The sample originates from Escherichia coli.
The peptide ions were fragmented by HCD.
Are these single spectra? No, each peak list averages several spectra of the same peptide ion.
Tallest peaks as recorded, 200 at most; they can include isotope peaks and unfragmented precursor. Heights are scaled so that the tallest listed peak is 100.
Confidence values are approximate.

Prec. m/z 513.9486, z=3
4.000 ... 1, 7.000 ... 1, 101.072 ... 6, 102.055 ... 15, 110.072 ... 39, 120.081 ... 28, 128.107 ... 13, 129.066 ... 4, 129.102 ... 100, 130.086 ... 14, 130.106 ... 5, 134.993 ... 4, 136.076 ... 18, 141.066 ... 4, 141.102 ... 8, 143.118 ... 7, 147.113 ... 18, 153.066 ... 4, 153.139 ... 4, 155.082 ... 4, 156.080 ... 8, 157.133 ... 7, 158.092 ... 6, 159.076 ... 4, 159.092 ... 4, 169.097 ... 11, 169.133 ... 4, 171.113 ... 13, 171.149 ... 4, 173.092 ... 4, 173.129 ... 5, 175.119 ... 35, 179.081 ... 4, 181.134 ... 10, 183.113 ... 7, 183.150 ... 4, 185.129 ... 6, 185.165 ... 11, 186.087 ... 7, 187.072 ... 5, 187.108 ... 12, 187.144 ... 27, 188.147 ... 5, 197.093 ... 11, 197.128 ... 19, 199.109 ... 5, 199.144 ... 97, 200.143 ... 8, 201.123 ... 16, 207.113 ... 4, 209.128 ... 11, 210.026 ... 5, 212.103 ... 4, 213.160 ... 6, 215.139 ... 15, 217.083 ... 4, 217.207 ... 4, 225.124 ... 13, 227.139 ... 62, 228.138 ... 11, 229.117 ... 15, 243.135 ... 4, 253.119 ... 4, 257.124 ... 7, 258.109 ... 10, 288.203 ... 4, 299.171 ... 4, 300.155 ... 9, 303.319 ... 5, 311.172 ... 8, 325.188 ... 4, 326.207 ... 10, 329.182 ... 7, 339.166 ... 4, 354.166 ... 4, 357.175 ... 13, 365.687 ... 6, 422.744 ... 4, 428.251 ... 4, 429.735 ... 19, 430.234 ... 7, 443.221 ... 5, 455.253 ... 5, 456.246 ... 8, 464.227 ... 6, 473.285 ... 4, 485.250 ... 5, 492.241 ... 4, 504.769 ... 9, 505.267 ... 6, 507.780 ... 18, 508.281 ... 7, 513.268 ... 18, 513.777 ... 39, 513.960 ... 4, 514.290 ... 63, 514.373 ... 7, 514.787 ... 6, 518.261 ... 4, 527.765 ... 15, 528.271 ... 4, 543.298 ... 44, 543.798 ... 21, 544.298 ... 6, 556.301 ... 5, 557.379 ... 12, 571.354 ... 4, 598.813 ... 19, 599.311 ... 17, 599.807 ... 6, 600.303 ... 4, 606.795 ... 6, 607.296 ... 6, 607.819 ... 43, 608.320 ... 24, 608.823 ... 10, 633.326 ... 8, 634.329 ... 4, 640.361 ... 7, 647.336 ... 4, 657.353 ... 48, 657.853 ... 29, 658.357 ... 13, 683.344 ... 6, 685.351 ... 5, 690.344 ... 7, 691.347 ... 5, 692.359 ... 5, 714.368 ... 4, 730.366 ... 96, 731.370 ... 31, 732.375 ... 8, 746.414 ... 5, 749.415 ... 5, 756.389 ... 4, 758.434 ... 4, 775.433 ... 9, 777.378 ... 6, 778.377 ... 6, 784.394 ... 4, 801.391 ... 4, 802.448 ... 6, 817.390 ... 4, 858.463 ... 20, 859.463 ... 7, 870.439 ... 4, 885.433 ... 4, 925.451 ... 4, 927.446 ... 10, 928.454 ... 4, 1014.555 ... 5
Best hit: (+42.01)-ALVEAGVKPC(+57.02)GLGAR
Reliability: secure, 99%
PTMs: acetylation on the N-terminus and carbamidomethylation on C10 | Elemental formula: C66H114N20O20S | Calculated mass: 1538.8239 Da | Explained intensity: 49% | Species: Escherichia coli
What each peak is:
101.072  internal AG-CO
102.055  E immonium
129.066  internal AG
143.118  internal GL-CO
158.092  y1-NH3
171.113  internal GL
175.119  y1
185.165  internal LV-CO
199.144  a2
201.123  internal VE-CO
209.128  b2-H2O
213.160  internal LV
227.139  b2
228.138  internal AGV
229.117  internal VE
258.109  internal EAG
299.171  internal GLGA
300.155  internal VEA
326.207  b3
357.175  y7-NH3²⁺
365.687  y7²⁺
429.735  y8²⁺
430.234  y8²⁺ 13C
455.253  b4
473.285  y5
485.250  internal VKPC(+57.02)
507.780  y10²⁺
508.281  y10²⁺ 13C
543.298  y11²⁺
543.798  y11²⁺ 13C
544.298  y11²⁺ 13C2
598.813  y12-H2O²⁺
599.311  y12-H2O²⁺ 13C
599.807  y12-H2O²⁺ 13C2
600.303  y12-H2O²⁺ 13C3
607.819  y12²⁺
608.320  y12²⁺ 13C
608.823  y12²⁺ 13C2
657.353  y13²⁺
657.853  y13²⁺ 13C
658.357  y13²⁺ 13C2
730.366  y7
731.370  y7 13C
732.375  y7 13C2
858.463  y8
859.463  y8 13C
1014.555  y10